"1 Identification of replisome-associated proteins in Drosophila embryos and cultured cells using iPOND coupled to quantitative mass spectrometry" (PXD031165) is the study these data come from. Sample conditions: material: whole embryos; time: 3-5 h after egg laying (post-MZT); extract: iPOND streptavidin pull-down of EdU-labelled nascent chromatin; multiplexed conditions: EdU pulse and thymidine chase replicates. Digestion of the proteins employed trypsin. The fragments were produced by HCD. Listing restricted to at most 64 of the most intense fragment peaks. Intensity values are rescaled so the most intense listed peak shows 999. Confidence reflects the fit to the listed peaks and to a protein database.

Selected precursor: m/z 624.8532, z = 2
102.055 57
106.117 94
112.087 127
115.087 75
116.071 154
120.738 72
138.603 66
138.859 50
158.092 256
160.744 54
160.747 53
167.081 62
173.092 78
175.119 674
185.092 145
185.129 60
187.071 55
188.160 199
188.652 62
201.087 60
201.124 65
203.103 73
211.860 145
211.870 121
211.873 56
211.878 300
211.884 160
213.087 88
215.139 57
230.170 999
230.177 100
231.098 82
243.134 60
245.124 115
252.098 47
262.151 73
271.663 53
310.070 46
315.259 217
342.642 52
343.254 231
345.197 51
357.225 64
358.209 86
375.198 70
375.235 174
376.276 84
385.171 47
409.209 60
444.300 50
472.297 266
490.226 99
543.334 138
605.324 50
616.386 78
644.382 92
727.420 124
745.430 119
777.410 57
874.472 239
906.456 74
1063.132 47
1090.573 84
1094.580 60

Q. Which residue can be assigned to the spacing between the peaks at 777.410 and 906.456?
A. For a gap of 129.046, the match is glutamate (E), with residue mass 129.043.

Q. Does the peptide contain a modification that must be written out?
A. Yes. On the peptide: a TMT 6/10/11-plex tag on the N-terminus.

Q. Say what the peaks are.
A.
y1 +R: 175.119
y2 +S: 262.151
y3 +L: 375.235
y5 +TE: 605.324
y7 +AT: 777.410
y8 +E: 906.456
b1 +[TMT6plex]-L: 343.254
b2 +E: 472.297
b3 +A: 543.334
b4 +T: 644.382
b5 +T: 745.430
b6 +E: 874.472
y1-NH3: 158.092
y2-NH3: 245.124
y3-H2O: 357.225
y3-NH3: 358.209
b5-H2O: 727.420
a1: 315.259
a2: 444.300
a4: 616.386
E immonium: 102.055
R-NH3 immonium: 112.087
intact tag: 230.170

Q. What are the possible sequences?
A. [TMT6plex]-LEATTELSR
Conf.: 0.99

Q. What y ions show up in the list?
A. y1, y2, y3, y5, y7 and y8.

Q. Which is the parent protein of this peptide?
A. RH49505p (CG9471, Q8SWZ8), residues 79 to 87; number of other genes with the same peptide: 1.

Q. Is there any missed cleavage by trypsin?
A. None present.